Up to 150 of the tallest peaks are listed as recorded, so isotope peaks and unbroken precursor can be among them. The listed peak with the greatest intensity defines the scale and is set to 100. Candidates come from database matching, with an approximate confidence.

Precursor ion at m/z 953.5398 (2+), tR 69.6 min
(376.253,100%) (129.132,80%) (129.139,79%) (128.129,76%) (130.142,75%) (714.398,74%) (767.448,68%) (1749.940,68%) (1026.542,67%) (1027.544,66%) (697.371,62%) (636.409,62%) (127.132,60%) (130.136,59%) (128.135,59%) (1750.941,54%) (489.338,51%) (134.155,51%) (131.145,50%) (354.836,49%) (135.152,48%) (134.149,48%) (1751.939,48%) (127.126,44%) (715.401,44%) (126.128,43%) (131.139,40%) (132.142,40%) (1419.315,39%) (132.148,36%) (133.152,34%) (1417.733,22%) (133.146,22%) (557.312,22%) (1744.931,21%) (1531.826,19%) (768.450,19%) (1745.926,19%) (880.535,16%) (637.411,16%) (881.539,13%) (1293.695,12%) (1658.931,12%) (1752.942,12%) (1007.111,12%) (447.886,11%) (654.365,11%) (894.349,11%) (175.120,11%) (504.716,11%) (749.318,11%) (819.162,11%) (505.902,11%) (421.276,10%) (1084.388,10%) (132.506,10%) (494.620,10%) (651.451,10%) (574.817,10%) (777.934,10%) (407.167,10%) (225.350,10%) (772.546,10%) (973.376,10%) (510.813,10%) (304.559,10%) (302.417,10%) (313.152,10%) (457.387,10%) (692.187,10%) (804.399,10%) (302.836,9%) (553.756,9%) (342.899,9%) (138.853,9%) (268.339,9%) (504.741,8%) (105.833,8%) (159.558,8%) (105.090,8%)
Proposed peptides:
- (tmtpro)-AIFMIPTNPPPTFR: 0.99
Molecular formula: C84[13C]7H141N19[15N]2O21S; Theoretical neutral mass: 1905.0507 Da; Precursor error: +7.5 ppm; Cleavages seen: 7 of 13; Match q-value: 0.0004; Observed mass: 1905.065 Da
Annotation:
reporter	126.128
reporter	127.126
reporter	127.132
reporter	128.129
reporter	128.135
reporter	129.132
reporter	129.139
reporter	130.136
reporter	130.142
reporter	131.139
reporter	131.145
reporter	132.142
reporter	132.148
reporter	133.146
reporter	133.152
reporter	134.149
reporter	134.155
reporter	135.152
y1	175.120
int(PTN)	313.152
b1	376.253
b2	489.338
b3	636.409
b3 iso1	637.411
y6-NH3	697.371
y6	714.398
y6 iso1	715.401
b4	767.448
b4 iso1	768.450
b5	880.535
b5 iso1	881.539
y9	1026.542
y9 iso1	1027.544
y12	1417.733

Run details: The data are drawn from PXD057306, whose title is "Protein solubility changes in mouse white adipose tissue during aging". The sample was sourced from Mus musculus. The study examines how protein solubility (the insoluble proteome) changes in mouse white adipose tissue with aging. Soluble and insoluble tissue fractions were labeled with 18-plex TMT, pooled into one mix, and analyzed as a series of basic pH reverse phase fractions. The sample: run type: fraction series; material: white adipose tissue; fraction: basic pH reverse phase fraction 12. Protease for the digest: trypsin. The fragmentation method was HCD, and the measurements were made on Q Exactive HF.